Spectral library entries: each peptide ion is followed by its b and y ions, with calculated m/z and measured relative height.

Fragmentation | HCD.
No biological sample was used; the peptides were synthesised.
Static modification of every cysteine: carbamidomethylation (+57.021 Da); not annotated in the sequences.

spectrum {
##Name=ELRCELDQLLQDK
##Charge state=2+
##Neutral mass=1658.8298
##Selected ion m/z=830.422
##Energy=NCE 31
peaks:
916.4193 999 [b7] | 1157.5619 733 [b9] | 1270.6460 733 [b10]
262.1397 666 [y2] | 1044.4779 666 [b8] | 390.1983 466 [y3]
503.2824 400 [y4] | 765.9009 400 [y12(2+)] | 147.1128 333 [y1]
522.7426 266 [b8(2+)] | 744.4250 266 [y6] | 579.2846 200 [b9(2+)]
688.3083 200 [b5] | 1398.7046 200 [b11] | 616.3665 133 [y5]
801.3923 133 [b6] | 859.4520 133 [y7] | 1513.7316 133 [b12]
}

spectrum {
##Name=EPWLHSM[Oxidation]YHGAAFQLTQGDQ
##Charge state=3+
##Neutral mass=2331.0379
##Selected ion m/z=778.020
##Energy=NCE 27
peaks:
147.0764 999 [y1] | 227.1026 500 [b2] | 836.3723 391 [b14(2+)]
772.3430 217 [b13(2+)] | 262.1034 195 [y2] | 447.1834 195 [y4]
892.9143 174 [b15(2+)] | 319.1248 152 [y3] | 548.2311 109 [y5]
943.4382 87 [b16(2+)] | 526.2660 65 [b4] | 698.8088 65 [b12(2+)]
1007.4792 65 [y9] | 1035.9781 43 [b18(2+)] | 661.3151 22 [y6]
750.3569 22 [b6]
}

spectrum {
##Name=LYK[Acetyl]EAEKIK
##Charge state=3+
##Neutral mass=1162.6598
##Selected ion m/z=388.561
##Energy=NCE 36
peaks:
147.1128 999 [y1] | 717.4141 819 [y6] | 588.3715 759 [y5]
260.1969 639 [y2] | 388.2918 559 [y3] | 887.5197 280 [y7]
517.3344 260 [y4] | 444.2635 250 [y7(2+)] | 447.2602 220 [b3]
277.1547 90 [b2] | 904.4775 40 [b7] | 294.6894 30 [y5(2+)]
525.7951 30 [y8(2+)] | 576.3028 30 [b4]
}

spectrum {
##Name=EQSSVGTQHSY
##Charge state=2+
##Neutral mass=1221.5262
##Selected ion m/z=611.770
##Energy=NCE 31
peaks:
692.2998 999 [y6] | 406.1721 509 [y3] | 878.4003 500 [y8]
791.3682 390 [y7] | 345.1405 230 [b3] | 182.0812 160 [y1]
432.1725 130 [b4] | 635.2784 130 [y5] | 258.1085 110 [b2]
269.1132 80 [y2] | 965.4323 80 [y9] | 534.2307 70 [y4]
521.2334 40 [b10(2+)] | 483.2198 30 [y9(2+)] | 531.2409 30 [b5]
}

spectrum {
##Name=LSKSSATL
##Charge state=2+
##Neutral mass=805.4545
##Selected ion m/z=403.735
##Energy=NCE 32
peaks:
132.1019 999 [y1] | 233.1496 440 [y2] | 693.3777 440 [y7]
675.3672 360 [b7] | 574.3195 240 [b6] | 606.3457 210 [y6]
201.1234 120 [b2] | 338.1872 60 [b7(2+)] | 416.2504 60 [b4]
329.2183 50 [b3] | 478.2508 30 [y5] | 391.2187 10 [y4]
}

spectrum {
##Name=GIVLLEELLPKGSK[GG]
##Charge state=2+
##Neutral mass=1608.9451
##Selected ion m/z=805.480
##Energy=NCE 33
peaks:
630.3569 999 [y5] | 270.1812 400 [b3] | 743.4410 270 [y6]
383.2653 220 [b4] | 1114.6102 220 [y9] | 856.5251 130 [y7]
985.5677 130 [y8] | 1227.6943 130 [y10] | 754.4345 110 [b7]
171.1128 80 [b2] | 405.2092 80 [y3] | 867.5186 70 [b8]
496.3493 60 [b5] | 533.3042 60 [y4] | 261.1557 50 [y1]
625.3920 50 [b6] | 1340.7784 50 [y11] | 348.1878 30 [y2]
614.3508 10 [y10(2+)] | 980.6027 10 [b9]
}

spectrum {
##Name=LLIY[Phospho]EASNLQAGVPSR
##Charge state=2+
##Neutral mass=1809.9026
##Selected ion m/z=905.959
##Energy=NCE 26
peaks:
359.2037 999 [y3] | 586.3307 210 [y6] | 515.2936 190 [y5]
1028.5483 180 [y10] | 227.1754 170 [b2] | 714.3893 170 [y7]
1099.5854 140 [y11] | 827.4734 120 [y8] | 1097.5278 120 [b9]
1228.6281 120 [y12] | 1471.6577 120 [y13] | 941.5163 100 [y9]
1452.7134 80 [b13] | 583.2891 60 [b4] | 712.3317 60 [b5]
783.3688 60 [b6] | 792.8745 60 [y14(2+)] | 984.4438 60 [b8]
340.2595 50 [b3] | 458.2722 50 [y4] | 1225.5864 50 [b10]
1296.6235 50 [b11] | 175.1190 30 [y1] | 1353.6450 30 [b12]
849.4166 20 [y15(2+)] | 870.4009 20 [b7] | 1584.7418 20 [y14]
262.1510 10 [y2]
}

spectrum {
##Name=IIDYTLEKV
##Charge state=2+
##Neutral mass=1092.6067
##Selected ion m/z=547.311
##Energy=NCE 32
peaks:
867.4458 999 [y7] | 246.1812 350 [y2] | 980.5299 280 [y8]
227.1754 270 [b2] | 752.4189 220 [y6] | 589.3555 180 [y5]
375.2238 170 [y3] | 342.2024 160 [b3] | 488.3079 130 [y4]
606.3134 40 [b5] | 118.0863 30 [y1] | 848.4400 30 [b7]
}

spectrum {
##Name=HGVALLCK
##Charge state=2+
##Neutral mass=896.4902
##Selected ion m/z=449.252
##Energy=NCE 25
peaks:
760.4386 999 [y7] | 591.3613 739 [b6] | 307.1435 649 [y2]
478.2773 450 [b5] | 195.0876 400 [b2] | 751.3920 330 [b7]
147.1128 310 [y1] | 604.3487 300 [y5] | 703.4171 290 [y6]
294.1561 210 [b3] | 420.2275 150 [y3] | 365.1932 120 [b4]
296.1843 80 [b6(2+)] | 533.3116 80 [y4]
}

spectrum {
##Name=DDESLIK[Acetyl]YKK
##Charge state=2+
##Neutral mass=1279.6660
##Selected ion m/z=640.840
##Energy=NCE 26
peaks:
525.8134 999 [y8(2+)] | 721.4607 899 [y5] | 608.3766 869 [y4]
231.0612 749 [b2] | 921.5768 709 [y7] | 583.3268 639 [y9(2+)]
360.1038 440 [b3] | 834.5447 420 [y6] | 438.2711 390 [y3]
147.1128 350 [y1] | 447.1358 350 [b4] | 461.2920 330 [y7(2+)]
275.2078 240 [y2] | 560.2198 240 [b5] | 1050.6194 180 [y8]
673.3039 150 [b6] | 843.4094 100 [b7] | 1006.4728 60 [b8]
417.7760 40 [y6(2+)] | 361.2340 20 [y5(2+)] | 1134.5677 20 [b9]
567.7875 10 [b9(2+)]
}

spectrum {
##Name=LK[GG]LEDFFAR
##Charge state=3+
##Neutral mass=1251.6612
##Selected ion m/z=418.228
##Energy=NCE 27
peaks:
393.2245 999 [y3] | 246.1561 539 [y2] | 713.3828 310 [b5]
540.2929 240 [y4] | 655.3198 230 [y5] | 356.2292 160 [b2]
175.1190 130 [y1] | 860.4512 110 [b6] | 197.1159 80 [y3(2+)]
270.6501 80 [y4(2+)] | 469.3133 80 [b3] | 784.3624 80 [y6]
598.3559 60 [b4] | 897.4465 60 [y7] | 357.1951 20 [b5(2+)]
570.2958 20 [y8(2+)]
}